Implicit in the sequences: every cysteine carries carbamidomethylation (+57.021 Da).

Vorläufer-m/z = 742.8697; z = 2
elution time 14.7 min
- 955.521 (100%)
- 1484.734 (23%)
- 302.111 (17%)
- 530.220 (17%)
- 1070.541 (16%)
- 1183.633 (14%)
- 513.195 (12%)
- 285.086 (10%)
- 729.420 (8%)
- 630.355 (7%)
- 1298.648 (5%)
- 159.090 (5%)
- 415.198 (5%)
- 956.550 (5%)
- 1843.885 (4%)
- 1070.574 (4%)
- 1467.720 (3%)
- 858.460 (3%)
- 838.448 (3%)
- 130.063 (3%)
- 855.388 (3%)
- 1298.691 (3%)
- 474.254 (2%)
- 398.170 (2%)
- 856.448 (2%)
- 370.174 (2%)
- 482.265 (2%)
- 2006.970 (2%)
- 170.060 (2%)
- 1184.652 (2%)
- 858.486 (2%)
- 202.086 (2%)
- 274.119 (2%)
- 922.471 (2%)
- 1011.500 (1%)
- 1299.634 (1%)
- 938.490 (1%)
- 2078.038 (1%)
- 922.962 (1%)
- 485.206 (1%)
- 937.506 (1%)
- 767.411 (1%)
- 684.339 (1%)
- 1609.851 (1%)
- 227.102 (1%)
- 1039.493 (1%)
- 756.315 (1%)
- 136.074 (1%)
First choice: WDLDPEVRPTSAV, near certain
Molecular formula: C66H101N17O22
Error: -3.9 ppm
Intensity explained: 75%
Cleavages seen: 9 of 12
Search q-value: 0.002
Protein: Apolipoprotein C-III (APOC3, P02656)
Residues: 85-97
Taxon: Homo sapiens
Precursor neutral mass: 1483.725 Da
Order taken from the database: P9-A12
Peak identities: 474.254 = y(5), 630.355 = y(6), 729.420 = y(7), 858.460 = y(8), 955.521 = y(9), 1070.541 = y(10), 1183.633 = y(11), 1298.648 = y(12), 302.111 = b(2), 415.198 = b(3), 530.220 = b(4), 756.315 = b(6), 855.388 = b(7), 1011.500 = b(8), 684.339 = b(12)++, 937.506 = y(9)-H2O, 938.490 = y(9)-NH3, 274.119 = a(2), 1484.734 = prec, 227.102 = PE internal, 159.090 = imm. W

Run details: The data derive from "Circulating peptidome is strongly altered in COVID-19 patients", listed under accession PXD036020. Sample from Homo sapiens. Sample conditions: material: citrate plasma; extract: peptides (anion exchange enrichment, C18 SPE); clinical group: SARS-CoV-2 negative control. Measurement was carried out with no protease digestion. Instrument for these spectra: Q Exactive Plus.